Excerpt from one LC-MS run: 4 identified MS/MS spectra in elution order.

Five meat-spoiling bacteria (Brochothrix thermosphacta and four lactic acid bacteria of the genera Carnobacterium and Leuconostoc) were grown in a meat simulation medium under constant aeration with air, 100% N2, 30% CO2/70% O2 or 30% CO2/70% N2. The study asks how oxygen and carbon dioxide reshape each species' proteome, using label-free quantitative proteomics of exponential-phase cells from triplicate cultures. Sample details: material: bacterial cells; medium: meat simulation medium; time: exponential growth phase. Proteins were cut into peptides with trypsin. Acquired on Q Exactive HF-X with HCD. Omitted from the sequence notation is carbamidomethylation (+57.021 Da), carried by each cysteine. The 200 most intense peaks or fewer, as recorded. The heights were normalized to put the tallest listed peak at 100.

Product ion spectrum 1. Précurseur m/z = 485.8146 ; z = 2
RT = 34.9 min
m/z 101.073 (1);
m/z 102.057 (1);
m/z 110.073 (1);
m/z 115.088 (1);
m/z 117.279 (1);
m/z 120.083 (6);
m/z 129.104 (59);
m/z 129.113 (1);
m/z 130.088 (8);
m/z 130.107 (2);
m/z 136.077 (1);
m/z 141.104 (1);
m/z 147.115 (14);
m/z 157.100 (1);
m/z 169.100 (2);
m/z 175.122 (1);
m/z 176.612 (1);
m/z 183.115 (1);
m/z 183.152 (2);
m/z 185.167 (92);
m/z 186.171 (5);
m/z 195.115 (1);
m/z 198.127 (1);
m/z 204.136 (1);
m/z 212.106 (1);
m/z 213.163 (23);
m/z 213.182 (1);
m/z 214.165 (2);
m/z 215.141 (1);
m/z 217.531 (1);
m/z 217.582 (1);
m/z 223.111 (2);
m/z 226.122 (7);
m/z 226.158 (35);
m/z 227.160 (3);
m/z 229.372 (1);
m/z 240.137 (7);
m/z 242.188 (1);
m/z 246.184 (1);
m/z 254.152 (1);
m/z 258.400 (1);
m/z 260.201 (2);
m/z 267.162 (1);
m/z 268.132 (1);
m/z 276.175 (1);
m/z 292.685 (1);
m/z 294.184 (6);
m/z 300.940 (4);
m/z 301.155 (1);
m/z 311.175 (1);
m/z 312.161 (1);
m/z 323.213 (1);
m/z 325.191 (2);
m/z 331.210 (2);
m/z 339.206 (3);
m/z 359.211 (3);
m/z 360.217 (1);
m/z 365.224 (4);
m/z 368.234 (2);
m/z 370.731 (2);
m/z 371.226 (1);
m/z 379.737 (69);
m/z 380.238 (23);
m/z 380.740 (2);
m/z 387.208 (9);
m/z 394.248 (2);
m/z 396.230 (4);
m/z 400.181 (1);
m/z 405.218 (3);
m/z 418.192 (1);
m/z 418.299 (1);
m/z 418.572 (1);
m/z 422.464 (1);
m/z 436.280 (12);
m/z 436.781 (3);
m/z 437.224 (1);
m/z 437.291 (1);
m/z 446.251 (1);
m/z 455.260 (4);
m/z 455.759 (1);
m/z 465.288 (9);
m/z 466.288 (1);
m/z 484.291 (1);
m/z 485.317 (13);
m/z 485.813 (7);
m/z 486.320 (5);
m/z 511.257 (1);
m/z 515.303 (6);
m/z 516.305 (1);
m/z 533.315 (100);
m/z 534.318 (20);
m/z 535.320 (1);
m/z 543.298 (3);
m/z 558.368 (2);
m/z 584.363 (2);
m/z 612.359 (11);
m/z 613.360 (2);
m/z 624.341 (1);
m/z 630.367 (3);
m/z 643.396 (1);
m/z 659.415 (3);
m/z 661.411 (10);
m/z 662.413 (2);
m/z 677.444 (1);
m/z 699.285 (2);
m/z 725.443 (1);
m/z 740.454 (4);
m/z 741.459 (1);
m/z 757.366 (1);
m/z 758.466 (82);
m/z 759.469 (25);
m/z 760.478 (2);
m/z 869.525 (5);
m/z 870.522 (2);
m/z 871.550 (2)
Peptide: VLPKPAAFK
Conf.: near certain
Ions assigned: 533.315 = y5, 185.167 = a2, 758.466 = y7, 379.737 = y7²⁺, 129.104 = y1-H2O, 226.158 = PK internal, 759.469 = y7+i, 213.163 = b2, 380.238 = y7²⁺+i, 534.318 = y5+i, 147.115 = y1, 436.280 = y8²⁺, 612.359 = PKPAAF internal, 661.411 = y6, 387.208 = PAAF internal, 465.288 = PKPAA internal, 130.088 = y1-NH3, 240.137 = PAA internal, 485.813 = precursor²⁺, 294.184 = y2, 120.083 = F immonium, 186.171 = a2+i, 365.224 = y3, 436.781 = y8²⁺+i, 227.160 = PK internal+i, 169.100 = PA internal, 130.107 = y1-H2O+i, 662.413 = y6+i, 760.478 = y7+2i, 331.210 = y6²⁺, 368.234 = KPAA internal, 871.550 = y8, 613.360 = PKPAAF internal+i, 380.740 = y7²⁺+2i, 214.165 = b2+i, 394.248 = PKPA internal, 466.288 = PKPAA internal+i, 371.226 = y7-NH3²⁺, 276.175 = y2-H2O, 677.444 = b7, 267.162 = y5²⁺, 535.320 = y5+2i, 323.213 = PKP internal, 141.104 = PA-CO internal

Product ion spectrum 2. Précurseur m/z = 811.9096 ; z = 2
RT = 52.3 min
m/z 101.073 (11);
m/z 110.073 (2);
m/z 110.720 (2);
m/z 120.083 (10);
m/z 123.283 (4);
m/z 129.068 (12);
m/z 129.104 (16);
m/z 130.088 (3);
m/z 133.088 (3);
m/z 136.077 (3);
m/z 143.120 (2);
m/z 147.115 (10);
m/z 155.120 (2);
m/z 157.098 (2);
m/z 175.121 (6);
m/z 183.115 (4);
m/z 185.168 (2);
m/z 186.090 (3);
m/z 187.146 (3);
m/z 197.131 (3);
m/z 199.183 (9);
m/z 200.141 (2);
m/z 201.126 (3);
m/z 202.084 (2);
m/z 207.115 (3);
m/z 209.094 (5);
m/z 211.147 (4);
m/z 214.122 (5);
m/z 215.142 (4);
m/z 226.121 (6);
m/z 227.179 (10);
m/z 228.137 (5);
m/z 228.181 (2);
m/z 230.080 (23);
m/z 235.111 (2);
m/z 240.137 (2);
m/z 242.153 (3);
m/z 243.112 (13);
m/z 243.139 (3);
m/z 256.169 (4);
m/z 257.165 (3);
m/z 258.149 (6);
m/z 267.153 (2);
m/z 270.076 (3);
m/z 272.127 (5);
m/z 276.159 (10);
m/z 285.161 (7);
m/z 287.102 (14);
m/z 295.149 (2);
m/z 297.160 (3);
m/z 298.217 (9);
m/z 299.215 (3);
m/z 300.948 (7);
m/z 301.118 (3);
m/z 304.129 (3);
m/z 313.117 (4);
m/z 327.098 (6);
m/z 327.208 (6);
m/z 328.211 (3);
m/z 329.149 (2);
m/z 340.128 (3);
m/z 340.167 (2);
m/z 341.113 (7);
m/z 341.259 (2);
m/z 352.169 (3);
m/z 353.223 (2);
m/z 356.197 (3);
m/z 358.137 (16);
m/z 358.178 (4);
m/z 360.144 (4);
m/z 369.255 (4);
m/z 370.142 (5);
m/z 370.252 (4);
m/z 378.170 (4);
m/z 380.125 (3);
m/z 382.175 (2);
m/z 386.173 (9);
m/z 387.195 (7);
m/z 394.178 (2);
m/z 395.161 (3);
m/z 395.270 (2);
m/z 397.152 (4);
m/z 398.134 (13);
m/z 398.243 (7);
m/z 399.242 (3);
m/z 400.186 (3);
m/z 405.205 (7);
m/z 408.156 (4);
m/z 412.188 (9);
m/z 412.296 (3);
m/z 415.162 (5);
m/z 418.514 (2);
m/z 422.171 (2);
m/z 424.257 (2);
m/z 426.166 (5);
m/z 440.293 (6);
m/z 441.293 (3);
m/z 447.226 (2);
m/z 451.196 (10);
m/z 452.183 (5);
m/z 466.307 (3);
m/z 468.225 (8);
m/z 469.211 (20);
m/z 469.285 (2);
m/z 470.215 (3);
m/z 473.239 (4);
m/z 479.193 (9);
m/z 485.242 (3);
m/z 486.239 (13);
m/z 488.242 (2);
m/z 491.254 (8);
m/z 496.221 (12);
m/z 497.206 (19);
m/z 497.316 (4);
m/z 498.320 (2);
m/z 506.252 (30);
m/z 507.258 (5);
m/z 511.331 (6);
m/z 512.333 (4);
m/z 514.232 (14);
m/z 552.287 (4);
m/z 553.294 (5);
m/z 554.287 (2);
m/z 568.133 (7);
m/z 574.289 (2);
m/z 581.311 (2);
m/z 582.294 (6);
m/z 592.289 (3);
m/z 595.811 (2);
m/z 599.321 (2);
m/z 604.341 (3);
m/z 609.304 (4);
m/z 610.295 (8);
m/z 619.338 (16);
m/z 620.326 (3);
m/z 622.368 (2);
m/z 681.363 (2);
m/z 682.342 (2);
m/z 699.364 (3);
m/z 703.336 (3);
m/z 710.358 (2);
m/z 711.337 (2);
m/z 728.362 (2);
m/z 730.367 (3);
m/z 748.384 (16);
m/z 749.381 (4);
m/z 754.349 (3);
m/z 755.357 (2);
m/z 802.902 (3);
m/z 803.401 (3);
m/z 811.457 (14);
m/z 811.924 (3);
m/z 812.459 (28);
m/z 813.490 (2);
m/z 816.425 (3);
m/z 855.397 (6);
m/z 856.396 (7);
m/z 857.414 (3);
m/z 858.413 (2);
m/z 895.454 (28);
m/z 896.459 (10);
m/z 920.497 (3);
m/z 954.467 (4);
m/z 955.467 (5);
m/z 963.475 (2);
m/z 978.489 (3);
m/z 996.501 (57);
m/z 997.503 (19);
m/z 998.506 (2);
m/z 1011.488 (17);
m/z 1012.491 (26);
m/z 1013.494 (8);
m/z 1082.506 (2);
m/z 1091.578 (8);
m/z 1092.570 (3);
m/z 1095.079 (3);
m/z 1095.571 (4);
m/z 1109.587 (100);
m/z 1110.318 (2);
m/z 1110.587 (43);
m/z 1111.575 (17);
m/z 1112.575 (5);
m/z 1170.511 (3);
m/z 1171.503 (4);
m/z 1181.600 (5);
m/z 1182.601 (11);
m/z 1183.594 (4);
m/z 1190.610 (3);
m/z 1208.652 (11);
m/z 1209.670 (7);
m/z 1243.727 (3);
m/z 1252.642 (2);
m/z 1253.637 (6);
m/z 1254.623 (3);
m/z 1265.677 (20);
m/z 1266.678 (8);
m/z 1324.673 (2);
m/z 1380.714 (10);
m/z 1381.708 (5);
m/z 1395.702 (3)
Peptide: GANDGVLTFEITEEK
Conf.: near certain
Ions assigned: 1109.587 = y9, 996.501 = y8, 1110.587 = y9+i, 506.252 = y4, 895.454 = y7, 230.080 = ND internal, 1265.677 = y11, 997.503 = y8+i, 497.206 = b6-NH3, 358.137 = b4, 748.384 = y6, 619.338 = y5, 129.104 = y1-H2O, 514.232 = b6, 287.102 = NDG internal, 243.112 = b3, 398.134 = b5-NH3, 486.239 = a6, 129.068 = b2, 496.221 = b6-H2O, 1208.652 = y10, 101.073 = a2, 276.159 = y2, 120.083 = F immonium, 896.459 = y7+i, 147.115 = y1, 1380.714 = y12, 386.173 = NDGV internal, 1091.578 = y9-H2O, 491.254 = LTFE internal, 1266.678 = y11+i, 610.295 = b7-NH3, 405.205 = y3, 341.113 = b4-NH3, 387.195 = y3-H2O, 258.149 = y2-H2O, 415.162 = b5, 272.127 = DGV internal, 1381.708 = y12+i, 507.258 = y4+i, 215.142 = LT internal, 749.381 = y6+i, 397.152 = b5-H2O, 378.170 = TFE internal, 360.144 = TEE internal, 609.304 = b7-H2O, 803.401 = precursor-NH3²⁺, 197.131 = LT-H2O internal, 978.489 = y8-H2O, 130.088 = y1-NH3, 802.902 = precursor-H2O²⁺, 340.128 = b4-H2O, 301.118 = AND internal, 187.146 = LT-CO internal, 243.139 = EI internal, 730.367 = y6-H2O, 186.090 = AN internal, 202.084 = ND-CO internal, 710.358 = b8-H2O, 682.342 = y12-NH3²⁺, 998.506 = y8+2i, 157.098 = GV internal, 711.337 = b8-NH3, 488.242 = y4-H2O, 728.362 = b8
Likely co-fragmented peptide: LLAAAAVGVTSDTFER, 2+, precursor 810.95. Ions: 175.121 = y1, 227.179 = b2, 298.217 = b3, 369.255 = b4, 440.293 = b5, 511.331 = b6, 552.287 = y4, 754.349 = y6, 855.397 = y7, 954.467 = y8, 1011.488 = y9, 1181.600 = y11, 1252.642 = y12

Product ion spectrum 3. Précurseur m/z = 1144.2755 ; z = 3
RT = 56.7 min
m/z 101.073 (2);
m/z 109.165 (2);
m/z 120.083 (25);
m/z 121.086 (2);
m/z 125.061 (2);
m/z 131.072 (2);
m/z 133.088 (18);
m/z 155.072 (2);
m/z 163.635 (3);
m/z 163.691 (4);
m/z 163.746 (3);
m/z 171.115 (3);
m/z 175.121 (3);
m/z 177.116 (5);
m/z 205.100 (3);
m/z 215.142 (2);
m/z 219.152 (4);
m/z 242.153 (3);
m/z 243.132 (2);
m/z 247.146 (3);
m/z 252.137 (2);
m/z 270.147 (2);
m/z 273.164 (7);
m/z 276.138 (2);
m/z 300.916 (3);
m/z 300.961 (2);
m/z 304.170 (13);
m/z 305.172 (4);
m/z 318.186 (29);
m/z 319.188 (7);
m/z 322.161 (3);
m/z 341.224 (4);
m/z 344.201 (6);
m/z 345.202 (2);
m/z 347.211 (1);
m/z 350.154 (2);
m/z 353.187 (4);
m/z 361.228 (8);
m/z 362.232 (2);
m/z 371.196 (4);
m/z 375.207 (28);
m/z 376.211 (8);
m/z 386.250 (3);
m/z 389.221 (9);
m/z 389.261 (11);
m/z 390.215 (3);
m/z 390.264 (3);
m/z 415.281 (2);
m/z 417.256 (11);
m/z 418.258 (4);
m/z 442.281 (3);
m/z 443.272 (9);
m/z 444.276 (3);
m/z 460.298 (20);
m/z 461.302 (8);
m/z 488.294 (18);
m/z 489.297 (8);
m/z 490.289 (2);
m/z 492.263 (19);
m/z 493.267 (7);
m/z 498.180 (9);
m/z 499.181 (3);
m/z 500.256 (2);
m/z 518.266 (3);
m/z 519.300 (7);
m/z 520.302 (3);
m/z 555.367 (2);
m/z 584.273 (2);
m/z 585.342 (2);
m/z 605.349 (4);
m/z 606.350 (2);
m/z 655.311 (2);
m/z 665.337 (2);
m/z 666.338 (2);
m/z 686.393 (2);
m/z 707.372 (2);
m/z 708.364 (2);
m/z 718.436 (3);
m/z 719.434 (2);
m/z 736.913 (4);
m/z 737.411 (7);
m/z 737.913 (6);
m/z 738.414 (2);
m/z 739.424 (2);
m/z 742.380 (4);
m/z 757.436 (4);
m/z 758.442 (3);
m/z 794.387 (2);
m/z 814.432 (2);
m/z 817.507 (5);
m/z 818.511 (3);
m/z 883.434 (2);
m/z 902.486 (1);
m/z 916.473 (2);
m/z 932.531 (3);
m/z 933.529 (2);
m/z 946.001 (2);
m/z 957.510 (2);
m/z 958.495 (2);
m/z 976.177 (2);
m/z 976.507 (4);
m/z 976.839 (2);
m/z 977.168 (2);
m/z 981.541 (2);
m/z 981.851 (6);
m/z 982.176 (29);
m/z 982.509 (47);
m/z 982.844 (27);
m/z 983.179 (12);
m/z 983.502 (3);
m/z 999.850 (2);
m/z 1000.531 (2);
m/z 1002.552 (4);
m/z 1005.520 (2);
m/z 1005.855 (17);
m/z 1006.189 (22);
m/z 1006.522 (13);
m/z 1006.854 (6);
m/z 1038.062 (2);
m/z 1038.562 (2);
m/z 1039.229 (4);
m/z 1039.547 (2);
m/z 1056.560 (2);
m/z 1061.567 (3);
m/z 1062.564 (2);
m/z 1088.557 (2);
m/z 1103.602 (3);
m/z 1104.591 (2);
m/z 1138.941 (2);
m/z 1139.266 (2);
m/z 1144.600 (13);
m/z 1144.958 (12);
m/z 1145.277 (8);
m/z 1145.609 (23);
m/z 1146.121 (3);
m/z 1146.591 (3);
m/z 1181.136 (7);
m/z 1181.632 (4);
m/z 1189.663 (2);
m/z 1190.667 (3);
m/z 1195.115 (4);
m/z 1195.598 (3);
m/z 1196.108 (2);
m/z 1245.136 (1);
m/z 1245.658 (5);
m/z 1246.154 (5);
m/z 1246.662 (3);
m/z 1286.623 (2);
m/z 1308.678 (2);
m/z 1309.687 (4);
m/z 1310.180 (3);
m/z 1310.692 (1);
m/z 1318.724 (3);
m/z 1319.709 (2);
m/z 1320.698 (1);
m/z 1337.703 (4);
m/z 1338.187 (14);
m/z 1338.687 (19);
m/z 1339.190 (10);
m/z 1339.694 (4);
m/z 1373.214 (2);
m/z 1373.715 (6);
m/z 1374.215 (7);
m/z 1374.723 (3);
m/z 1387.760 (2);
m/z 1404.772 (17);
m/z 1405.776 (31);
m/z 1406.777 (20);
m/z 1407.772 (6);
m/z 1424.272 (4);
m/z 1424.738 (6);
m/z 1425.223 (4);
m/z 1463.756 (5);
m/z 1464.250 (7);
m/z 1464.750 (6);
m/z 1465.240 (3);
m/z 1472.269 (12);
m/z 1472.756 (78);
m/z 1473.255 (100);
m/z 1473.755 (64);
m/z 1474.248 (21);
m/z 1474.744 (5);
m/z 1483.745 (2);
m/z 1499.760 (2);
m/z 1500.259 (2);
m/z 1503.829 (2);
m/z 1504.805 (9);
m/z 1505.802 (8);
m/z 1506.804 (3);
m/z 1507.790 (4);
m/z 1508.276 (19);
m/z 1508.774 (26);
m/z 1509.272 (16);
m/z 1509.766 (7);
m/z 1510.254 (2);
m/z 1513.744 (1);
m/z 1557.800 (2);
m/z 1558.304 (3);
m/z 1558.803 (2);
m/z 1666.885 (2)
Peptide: LGFVAPTAGQEASQLASHYAIEKEDVLLPGYR
Conf.: very likely
Ions assigned: 318.186 = b3, 375.207 = GFVA internal, 120.083 = F immonium, 460.298 = a5, 492.263 = y4, 488.294 = b5, 304.170 = GFV internal, 1472.269 = y27²⁺, 389.261 = a4, 417.256 = b4, 376.211 = GFVA internal+i, 489.297 = b5+i, 461.302 = a5+i, 319.188 = b3+i, 493.267 = y4+i, 1464.250 = y27-NH3²⁺+i, 1464.750 = y27-NH3²⁺+2i, 817.507 = y7, 1463.756 = y27-NH3²⁺, 605.349 = y5, 418.258 = b4+i, 1337.703 = y24²⁺, 1507.790 = y28²⁺, 757.436 = b8, 305.172 = GFV internal+i, 171.115 = b2, 390.264 = a4+i, 818.511 = y7+i, 718.436 = y6, 1465.240 = y27-NH3²⁺+3i, 1318.724 = y11, 932.531 = y8, 758.442 = b8+i, 175.121 = y1, 270.147 = APT internal, 121.086 = F immonium+i, 719.434 = y6+i, 101.073 = Q immonium, 252.137 = APT-H2O internal, 686.393 = b7, 1373.214 = y25²⁺, 585.342 = b6, 933.529 = y8+i, 584.273 = PTAGQE internal, 606.350 = y5+i

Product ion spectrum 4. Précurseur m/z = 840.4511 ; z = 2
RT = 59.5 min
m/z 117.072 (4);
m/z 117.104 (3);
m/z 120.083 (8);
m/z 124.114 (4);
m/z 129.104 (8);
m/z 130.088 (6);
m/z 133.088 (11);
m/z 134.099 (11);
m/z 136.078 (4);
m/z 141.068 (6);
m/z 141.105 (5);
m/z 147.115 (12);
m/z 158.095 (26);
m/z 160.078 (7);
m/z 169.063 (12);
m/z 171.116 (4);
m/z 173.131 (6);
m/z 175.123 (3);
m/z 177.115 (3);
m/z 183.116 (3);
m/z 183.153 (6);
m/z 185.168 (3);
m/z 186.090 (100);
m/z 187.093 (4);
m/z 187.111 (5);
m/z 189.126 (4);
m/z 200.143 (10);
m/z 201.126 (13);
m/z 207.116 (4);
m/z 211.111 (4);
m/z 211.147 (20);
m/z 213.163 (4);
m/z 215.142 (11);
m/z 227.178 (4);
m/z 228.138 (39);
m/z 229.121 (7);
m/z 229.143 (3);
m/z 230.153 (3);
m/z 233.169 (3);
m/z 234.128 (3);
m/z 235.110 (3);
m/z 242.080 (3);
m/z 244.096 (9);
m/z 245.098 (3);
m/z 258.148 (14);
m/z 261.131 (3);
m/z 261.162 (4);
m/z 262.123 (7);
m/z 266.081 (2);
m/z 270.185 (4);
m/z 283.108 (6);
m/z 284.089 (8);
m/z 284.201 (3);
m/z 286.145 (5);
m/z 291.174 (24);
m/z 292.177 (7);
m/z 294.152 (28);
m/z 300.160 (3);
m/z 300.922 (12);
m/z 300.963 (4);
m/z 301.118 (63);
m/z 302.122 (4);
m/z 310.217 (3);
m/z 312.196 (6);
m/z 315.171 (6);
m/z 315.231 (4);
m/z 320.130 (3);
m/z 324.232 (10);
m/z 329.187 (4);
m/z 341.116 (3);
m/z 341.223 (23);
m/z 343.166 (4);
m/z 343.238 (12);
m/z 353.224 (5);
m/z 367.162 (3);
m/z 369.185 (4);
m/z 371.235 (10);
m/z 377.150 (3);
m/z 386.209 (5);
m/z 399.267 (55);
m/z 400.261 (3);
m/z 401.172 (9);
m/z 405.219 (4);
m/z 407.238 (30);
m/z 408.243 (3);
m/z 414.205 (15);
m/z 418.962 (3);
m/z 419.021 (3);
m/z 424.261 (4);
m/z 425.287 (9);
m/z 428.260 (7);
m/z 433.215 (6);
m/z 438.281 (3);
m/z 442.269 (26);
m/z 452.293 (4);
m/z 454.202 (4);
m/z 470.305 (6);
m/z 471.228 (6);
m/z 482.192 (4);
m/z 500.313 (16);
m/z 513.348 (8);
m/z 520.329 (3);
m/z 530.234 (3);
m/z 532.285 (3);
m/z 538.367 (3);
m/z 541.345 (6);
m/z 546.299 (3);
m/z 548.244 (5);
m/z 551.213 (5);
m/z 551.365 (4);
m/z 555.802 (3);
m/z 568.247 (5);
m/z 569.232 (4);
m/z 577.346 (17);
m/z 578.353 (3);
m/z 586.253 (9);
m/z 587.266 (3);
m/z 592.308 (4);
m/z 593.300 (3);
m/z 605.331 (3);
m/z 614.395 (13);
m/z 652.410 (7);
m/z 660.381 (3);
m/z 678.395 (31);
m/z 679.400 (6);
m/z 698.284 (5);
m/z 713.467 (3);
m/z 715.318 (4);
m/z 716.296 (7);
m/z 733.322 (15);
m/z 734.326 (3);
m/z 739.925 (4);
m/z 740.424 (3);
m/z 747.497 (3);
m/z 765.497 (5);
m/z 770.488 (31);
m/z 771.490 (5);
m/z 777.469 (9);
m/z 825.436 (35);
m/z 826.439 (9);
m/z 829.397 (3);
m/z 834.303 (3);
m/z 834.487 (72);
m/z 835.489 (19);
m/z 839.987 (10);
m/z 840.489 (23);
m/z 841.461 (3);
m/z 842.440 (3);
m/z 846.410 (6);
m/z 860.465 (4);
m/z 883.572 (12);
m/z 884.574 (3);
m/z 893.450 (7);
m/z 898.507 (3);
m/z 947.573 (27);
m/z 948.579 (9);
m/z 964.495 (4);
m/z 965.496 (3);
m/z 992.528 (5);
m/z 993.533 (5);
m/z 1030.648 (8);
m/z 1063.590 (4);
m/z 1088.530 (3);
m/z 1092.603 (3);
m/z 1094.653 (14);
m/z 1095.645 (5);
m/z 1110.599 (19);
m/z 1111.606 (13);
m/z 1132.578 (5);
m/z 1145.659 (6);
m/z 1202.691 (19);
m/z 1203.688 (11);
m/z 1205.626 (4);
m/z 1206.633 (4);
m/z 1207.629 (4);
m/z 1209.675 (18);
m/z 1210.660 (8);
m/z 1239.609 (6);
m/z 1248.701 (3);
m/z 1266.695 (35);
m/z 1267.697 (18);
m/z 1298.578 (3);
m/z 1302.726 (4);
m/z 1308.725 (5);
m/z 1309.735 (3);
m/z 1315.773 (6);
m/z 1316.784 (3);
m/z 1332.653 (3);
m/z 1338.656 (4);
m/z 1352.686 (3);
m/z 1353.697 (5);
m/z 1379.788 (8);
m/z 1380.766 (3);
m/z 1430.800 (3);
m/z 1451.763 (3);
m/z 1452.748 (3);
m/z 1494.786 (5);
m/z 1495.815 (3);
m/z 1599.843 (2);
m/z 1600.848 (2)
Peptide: NADLGDFIGVTGIIM[+15.9949]K
Conf.: near certain
Ions assigned: 186.090 = b2, 834.487 = y8, 301.118 = b3, 1266.695 = y12, 678.395 = y6, 770.488 = y8-CH4SO, 407.238 = y3, 294.152 = y2, 947.573 = y9, 158.095 = a2, 1202.691 = y12-CH4SO, 835.489 = y8+i, 1209.675 = y11, 1267.697 = y12+i, 577.346 = y5, 414.205 = b4, 733.322 = b7, 258.148 = GVT internal, 1094.653 = y10, 201.126 = VT internal, 614.395 = y6-CH4SO, 147.115 = y1, 883.572 = y9-CH4SO, 169.063 = b2-NH3, 343.238 = y3-CH4SO, 1203.688 = y12-CH4SO+i, 371.235 = IGVT internal, 777.469 = y7, 586.253 = b6, 948.579 = y9+i, 401.172 = DLGD internal, 120.083 = F immonium, 513.348 = y5-CH4SO, 1030.648 = y10-CH4SO, 1379.788 = y13, 284.089 = b3-NH3, 129.104 = y1-H2O, 716.296 = b7-NH3, 229.121 = DL internal, 173.131 = VT-CO internal, 846.410 = b8, 471.228 = b5, 1315.773 = y13-CH4SO, 679.400 = y6+i, 315.171 = GVTG internal, 433.215 = LGDF internal, 283.108 = b3-H2O, 130.088 = y1-NH3, 286.145 = DLG internal, 386.209 = a4, 568.247 = b6-H2O, 771.490 = y8-CH4SO+i, 454.202 = b5-NH3, 302.122 = b3+i, 715.318 = b7-H2O, 270.185 = IGV internal, 569.232 = b6-NH3, 261.162 = FI internal, 187.093 = b2+i, 227.178 = II internal, 171.116 = LG internal, 520.329 = y4, 884.574 = y9-CH4SO+i, 660.381 = y6-H2O, 734.326 = b7+i, 713.467 = y7-CH4SO, 1430.800 = y14-CH4SO, 261.131 = IM[+15.9949] internal, 578.353 = y5+i, 230.153 = y2-CH4SO, 183.116 = VT-H2O internal, 408.243 = y3+i, 233.169 = FI-CO internal, 300.160 = ADL internal, 320.130 = GDF internal, 1316.784 = y13-CH4SO+i, 284.201 = GII internal